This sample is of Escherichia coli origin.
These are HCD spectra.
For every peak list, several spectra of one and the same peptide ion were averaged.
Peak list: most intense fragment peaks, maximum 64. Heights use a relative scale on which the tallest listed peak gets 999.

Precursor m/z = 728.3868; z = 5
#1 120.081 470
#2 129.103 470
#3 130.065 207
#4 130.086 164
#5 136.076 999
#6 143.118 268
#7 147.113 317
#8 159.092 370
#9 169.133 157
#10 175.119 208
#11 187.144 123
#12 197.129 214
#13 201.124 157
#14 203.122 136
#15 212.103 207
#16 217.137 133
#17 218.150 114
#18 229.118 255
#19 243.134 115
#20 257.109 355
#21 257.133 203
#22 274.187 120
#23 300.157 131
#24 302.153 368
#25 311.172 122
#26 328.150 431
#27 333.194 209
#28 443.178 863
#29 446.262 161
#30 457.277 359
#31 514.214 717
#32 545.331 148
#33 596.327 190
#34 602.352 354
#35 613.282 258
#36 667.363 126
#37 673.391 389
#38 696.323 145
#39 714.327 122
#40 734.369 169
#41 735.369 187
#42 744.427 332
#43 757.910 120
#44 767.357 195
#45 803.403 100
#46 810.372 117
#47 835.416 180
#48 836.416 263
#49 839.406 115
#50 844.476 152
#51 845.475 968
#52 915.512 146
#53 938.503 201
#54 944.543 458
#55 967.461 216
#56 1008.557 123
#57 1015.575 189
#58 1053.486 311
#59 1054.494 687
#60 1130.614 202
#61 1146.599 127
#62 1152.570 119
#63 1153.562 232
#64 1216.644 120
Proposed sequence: MLTHIAGDKPVTILTATSGDTGAAVAHAFYGLPNVK
Est. probability: 0.60
Assigned peaks:
#1 120.081 470 "imm. F"
#2 129.103 470 "y1-H2O"
#3 130.065 207 "unknown"
#4 130.086 164 "y1-NH3"
#5 136.076 999 "imm. Y"
#6 143.118 268 "unknown"
#7 147.113 317 "y1"
#8 159.092 370 "unknown"
#9 169.133 157 "unknown"
#10 175.119 208 "unknown"
#11 187.144 123 "unknown"
#12 197.129 214 "unknown"
#13 201.124 157 "unknown"
#14 203.122 136 "unknown"
#15 212.103 207 "unknown"
#16 217.137 133 "a2"
#17 218.150 114 "unknown"
#18 229.118 255 "unknown"
#19 243.134 115 "unknown"
#20 257.109 355 "unknown"
#21 257.133 203 "unknown"
#22 274.187 120 "unknown"
#23 300.157 131 "unknown"
#24 302.153 368 "unknown"
#25 311.172 122 "int(PNV)"
#26 328.150 431 "unknown"
#27 333.194 209 "unknown"
#28 443.178 863 "unknown"
#29 446.262 161 "unknown"
#30 457.277 359 "y4"
#31 514.214 717 "unknown"
#32 545.331 148 "unknown"
#33 596.327 190 "b5"
#34 602.352 354 "unknown"
#35 613.282 258 "unknown"
#36 667.363 126 "b6"
#37 673.391 389 "unknown"
#38 696.323 145 "unknown"
#39 714.327 122 "unknown"
#40 734.369 169 "unknown"
#41 735.369 187 "unknown"
#42 744.427 332 "unknown"
#43 757.910 120 "y15++"
#44 767.357 195 "unknown"
#45 803.403 100 "unknown"
#46 810.372 117 "unknown"
#47 835.416 180 "unknown"
#48 836.416 263 "unknown"
#49 839.406 115 "b8"
#50 844.476 152 "unknown"
#51 845.475 968 "unknown"
#52 915.512 146 "unknown"
#53 938.503 201 "unknown"
#54 944.543 458 "unknown"
#55 967.461 216 "unknown"
#56 1008.557 123 "y9"
#57 1015.575 189 "unknown"
#58 1053.486 311 "unknown"
#59 1054.494 687 "unknown"
#60 1130.614 202 "unknown"
#61 1146.599 127 "b11-NH3"
#62 1152.570 119 "unknown"
#63 1153.562 232 "unknown"
#64 1216.644 120 "y11"